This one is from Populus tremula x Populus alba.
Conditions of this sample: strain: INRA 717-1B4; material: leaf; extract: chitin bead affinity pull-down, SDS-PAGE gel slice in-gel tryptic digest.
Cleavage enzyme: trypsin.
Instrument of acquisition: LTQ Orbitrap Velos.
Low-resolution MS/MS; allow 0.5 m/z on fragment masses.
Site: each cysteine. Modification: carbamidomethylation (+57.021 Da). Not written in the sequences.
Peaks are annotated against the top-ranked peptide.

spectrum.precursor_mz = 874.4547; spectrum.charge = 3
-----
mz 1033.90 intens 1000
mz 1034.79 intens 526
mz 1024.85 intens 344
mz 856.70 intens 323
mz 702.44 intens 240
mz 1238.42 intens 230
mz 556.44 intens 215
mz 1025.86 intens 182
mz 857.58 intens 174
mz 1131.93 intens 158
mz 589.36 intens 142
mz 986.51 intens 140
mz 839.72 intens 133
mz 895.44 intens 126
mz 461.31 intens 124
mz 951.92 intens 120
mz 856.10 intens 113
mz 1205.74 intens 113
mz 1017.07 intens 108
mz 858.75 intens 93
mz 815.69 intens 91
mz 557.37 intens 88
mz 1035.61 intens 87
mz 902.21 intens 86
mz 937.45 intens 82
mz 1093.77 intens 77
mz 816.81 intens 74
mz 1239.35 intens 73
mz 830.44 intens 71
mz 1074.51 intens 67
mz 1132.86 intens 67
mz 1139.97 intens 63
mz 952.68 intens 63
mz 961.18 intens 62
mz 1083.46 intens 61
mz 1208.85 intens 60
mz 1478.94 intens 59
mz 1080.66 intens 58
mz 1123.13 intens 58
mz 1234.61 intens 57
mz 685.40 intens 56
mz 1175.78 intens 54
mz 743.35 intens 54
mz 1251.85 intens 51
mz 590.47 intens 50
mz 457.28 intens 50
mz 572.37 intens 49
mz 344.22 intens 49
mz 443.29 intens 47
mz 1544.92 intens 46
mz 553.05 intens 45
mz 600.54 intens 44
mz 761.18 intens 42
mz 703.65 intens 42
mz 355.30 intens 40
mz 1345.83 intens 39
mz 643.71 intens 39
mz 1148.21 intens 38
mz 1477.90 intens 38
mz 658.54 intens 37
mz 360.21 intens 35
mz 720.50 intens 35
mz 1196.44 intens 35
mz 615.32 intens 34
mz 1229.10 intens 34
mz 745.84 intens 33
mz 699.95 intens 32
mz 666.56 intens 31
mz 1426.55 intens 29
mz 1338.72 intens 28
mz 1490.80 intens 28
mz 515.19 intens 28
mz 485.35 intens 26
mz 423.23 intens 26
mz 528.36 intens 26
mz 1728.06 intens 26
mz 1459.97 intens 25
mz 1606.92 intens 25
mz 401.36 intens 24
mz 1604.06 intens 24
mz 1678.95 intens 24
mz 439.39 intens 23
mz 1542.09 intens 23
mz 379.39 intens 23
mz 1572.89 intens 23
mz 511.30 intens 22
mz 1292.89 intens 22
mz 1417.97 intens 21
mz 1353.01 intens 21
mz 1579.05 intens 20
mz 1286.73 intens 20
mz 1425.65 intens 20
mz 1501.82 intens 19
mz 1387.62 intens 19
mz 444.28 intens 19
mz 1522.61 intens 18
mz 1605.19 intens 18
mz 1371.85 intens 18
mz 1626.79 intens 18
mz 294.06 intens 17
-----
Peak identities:
- y3, 360.21
- y4, 461.31
- y5, 589.36
- y6, 702.44
- y7, 815.69
- y17(2+), 1033.90
- b4, 457.28
- b5, 556.44
- b8, 986.51
- b17(2+), 1017.07
- b19(2+), 1131.93
- b21(2+), 1238.42
- y4-18, 443.29
- y5-17, 572.37
- y6-17, 685.40
- y17-18(2+), 1024.85
- a5, 528.36
- b16-18(2+) or b16-17(2+), 951.92
- y4-18 isotope, 444.28
- b5 isotope, 557.37
- y5 isotope, 590.47
Possible identities: {"VIDEVPWFGIEQEYTLLQTNVK": "99%"}
PTMs: none
Elemental formula: C122H185N27O37
Theoretical neutral mass: 2620.3425 Da
Explained intensity: 42%
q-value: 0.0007
Stretches of unproven order: V1-E4, P6-F8, G9-T15, N20-V21